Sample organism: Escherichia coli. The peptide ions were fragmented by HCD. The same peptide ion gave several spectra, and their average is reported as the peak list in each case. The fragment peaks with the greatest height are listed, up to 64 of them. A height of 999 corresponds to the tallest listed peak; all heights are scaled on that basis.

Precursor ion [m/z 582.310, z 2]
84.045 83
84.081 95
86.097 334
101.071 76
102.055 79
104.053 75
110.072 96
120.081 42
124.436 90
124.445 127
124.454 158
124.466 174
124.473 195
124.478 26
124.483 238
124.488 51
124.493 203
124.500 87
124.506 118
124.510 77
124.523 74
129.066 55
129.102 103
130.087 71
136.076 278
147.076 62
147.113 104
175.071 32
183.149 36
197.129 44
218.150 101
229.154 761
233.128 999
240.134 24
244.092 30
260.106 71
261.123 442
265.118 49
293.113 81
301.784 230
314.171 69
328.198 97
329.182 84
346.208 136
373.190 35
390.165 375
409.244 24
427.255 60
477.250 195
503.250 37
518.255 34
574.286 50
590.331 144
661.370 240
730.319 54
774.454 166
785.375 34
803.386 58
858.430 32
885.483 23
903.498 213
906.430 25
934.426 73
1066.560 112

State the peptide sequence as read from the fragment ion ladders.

The precursor appears at m/z 582.310 with charge 2+; its neutral mass is 1162.605 Da.

Take water plus a proton (19.018) as the start and read the y series from the C-terminus:
y1 147.113: +128.095 = K
y2 218.150: +71.037 = A
y3 346.208: +128.058 = Q
y4 477.250: +131.042 = M
y5 590.331: +113.081 = L/I
y6 661.370: +71.039 = A
y7 774.454: +113.084 = L/I
y8 903.498: +129.044 = E
y9 1066.560: +163.062 = Y
End of the y ladder to MH+: 97.05 = P

Reading from the N-terminal end, the b series starts at a proton (1.007):
b2 261.123: +260.116 = possibly L/I + M(+15.99), or P + Y (order not shown)
b3 390.165: +129.042 = E
b4 503.250: +113.085 = L/I
b5 574.286: +71.036 = A

Match: PYEIALMQAK, calculated mass 1162.606 Da. The mass differences alone cannot distinguish L from I.

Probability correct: 0.99
Explained peaks:
  147.113 y1
  218.150 y2
  346.208 y3
  477.250 y4
  590.331 y5
  661.370 y6
  774.454 y7
  903.498 y8
  1066.560 y9
  261.123 b2
  390.165 b3
  503.250 b4
  574.286 b5
  129.102 y1-H2O
  130.087 y1-NH3
  328.198 y3-H2O
  329.182 y3-NH3
  885.483 y8-H2O
  233.128 a2
  260.106 internal MQ
  265.118 internal YE-CO
  293.113 internal YE
  314.171 internal EIA
  373.190 internal LMQ
  427.255 internal EIAL
  84.045 imm E-H2O
  84.081 imm K-NH3
  86.097 imm L/I
  101.071 imm Q
  102.055 imm E
  104.053 imm M
  136.076 imm Y